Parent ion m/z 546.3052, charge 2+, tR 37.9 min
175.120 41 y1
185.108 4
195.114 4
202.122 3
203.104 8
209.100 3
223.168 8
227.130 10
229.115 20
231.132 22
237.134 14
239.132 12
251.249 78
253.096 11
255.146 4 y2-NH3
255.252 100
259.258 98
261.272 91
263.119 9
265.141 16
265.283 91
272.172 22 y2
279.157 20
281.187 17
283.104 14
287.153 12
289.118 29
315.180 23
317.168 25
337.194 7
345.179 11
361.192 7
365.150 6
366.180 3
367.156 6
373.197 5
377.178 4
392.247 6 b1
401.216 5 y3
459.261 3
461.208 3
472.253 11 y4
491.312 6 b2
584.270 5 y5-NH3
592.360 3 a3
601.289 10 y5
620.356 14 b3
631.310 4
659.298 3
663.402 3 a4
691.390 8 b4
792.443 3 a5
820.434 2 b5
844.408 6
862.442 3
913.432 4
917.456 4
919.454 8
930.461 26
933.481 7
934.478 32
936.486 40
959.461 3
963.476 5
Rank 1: [TMTpro]-SVEAEPR
ID confidence: 90%
Calculated monoisotopic mass: 1090.5943 Da | Precursor error: +1.4 ppm | Explained intensity: 13% | Backbone bonds with an ion: 6 of 6 | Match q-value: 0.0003 | Organism: Cricetulus griseus | Neutral mass: 1090.596 Da | Residues whose order the peaks leave open: none

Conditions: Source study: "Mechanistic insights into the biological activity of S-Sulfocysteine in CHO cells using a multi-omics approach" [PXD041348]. The sample was obtained from Cricetulus griseus. Recorded for this sample: run type: fraction series; strain: CHO-K1 GS; material: cells; extract: tryptic peptides, high pH reversed-phase fraction; fraction: fraction 1. The peptides result from digestion with trypsin. Mass spectrometer: timsTOF Pro.